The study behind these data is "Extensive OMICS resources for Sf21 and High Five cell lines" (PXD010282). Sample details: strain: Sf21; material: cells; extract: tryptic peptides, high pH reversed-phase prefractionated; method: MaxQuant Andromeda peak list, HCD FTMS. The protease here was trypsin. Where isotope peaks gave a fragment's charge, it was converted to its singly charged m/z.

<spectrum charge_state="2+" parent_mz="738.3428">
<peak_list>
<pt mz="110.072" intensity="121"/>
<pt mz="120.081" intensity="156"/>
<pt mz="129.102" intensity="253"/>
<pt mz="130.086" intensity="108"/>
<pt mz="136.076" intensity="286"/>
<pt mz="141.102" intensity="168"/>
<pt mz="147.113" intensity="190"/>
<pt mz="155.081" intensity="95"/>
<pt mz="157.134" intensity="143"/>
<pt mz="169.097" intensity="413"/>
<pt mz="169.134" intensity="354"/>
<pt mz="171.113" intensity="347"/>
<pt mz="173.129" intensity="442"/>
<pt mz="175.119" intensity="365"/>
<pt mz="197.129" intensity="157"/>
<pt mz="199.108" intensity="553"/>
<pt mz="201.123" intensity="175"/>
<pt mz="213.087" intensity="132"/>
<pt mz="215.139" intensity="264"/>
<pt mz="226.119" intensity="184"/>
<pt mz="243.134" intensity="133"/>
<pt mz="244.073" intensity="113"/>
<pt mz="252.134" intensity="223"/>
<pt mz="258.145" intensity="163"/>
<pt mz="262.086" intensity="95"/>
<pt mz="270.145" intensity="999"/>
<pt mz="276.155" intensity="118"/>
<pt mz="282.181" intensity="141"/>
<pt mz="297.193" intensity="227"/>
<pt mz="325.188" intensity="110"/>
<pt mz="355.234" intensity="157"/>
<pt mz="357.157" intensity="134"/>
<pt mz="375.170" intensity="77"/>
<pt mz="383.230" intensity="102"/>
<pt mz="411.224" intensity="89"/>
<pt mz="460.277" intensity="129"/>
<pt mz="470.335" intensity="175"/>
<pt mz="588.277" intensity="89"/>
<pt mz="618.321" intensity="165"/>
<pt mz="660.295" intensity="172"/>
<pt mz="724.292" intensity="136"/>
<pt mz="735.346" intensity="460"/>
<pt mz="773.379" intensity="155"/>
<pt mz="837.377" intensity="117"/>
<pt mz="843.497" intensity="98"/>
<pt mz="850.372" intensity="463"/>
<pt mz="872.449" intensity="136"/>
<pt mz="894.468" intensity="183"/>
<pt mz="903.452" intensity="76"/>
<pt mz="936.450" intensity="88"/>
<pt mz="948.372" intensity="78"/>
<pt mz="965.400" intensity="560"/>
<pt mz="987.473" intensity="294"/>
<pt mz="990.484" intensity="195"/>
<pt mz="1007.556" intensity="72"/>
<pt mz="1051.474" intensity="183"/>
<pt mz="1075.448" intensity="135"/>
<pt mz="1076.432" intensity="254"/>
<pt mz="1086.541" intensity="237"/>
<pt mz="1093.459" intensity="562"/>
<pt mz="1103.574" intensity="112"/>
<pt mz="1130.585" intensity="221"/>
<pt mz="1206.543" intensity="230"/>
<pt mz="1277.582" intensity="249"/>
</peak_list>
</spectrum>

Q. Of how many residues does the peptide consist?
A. Length: 12 residues.

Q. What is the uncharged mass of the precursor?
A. By the relation M = (m/z − 1.00728) × 2, M is 1474.671 Da.

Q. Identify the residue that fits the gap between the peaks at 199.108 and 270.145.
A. A gap of 71.037 fits alanine (A), residue mass 71.037.

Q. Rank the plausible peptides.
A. TPAIQN[+0.9840]DFSYYR
Confidence in the match: confident

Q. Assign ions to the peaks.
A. 270.145 [b3], 1093.459 [y8], 965.400 [y7], 199.108 [b2], 850.372 [y6], 735.346 [y5], 169.097 [int(PA)], 175.119 [y1], 171.113 [a2], 136.076 [immonium Y], 1076.432 [y8-17], 1277.582 [y10], 1206.543 [y9], 252.134 [b3-18], 141.102 [int(PA-28)], 355.234 [a4], 120.081 [immonium F], 282.181 [int(PAI)], 1075.448 [y8-18], 383.230 [b4], 588.277 [y4], 948.372 [y7-17]

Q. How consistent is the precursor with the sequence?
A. The calculated m/z equals 738.3437; accordingly, the error equals -1.2 ppm.

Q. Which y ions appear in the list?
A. y1, y4, y5, y6, y7, y8, y9 and y10.

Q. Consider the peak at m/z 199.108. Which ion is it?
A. m/z 199.108 = b2; the first 2 residues (TP), charge 1+.

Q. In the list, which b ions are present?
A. b2, b3 and b4.